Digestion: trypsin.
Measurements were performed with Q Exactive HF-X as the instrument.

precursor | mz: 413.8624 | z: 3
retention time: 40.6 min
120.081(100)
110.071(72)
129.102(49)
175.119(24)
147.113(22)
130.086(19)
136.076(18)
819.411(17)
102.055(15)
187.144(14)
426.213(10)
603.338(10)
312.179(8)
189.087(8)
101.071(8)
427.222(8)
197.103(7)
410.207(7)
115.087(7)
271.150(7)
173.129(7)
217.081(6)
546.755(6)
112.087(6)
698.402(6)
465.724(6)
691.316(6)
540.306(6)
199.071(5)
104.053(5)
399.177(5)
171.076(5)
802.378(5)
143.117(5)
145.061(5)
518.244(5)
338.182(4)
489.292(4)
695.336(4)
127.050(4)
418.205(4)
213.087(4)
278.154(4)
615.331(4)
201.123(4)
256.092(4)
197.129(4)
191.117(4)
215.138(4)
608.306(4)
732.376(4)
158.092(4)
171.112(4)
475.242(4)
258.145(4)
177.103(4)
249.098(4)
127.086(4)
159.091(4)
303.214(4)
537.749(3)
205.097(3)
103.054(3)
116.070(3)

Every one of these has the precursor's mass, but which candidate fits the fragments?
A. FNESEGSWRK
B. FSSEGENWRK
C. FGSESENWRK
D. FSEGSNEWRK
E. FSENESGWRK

Pick C, FGSESENWRK.

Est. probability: 0.99
Assignments: 120.081: immonium F; 129.102: y_1-18; 147.113: y_1; 130.086: y_1-17; 819.411: y_6; 102.055: immonium E; 603.338: y_4; 410.207: y_6^2+; 546.755: y_9^2+; 112.087: immonium R-17; 465.724: y_7-18^2+; 802.378: y_6-17; 518.244: y_8^2+; 489.292: y_3; 732.376: y_5; 177.103: a_2; 159.091: immonium W; 303.214: y_2; 537.749: y_9-18^2+; 205.097: b_2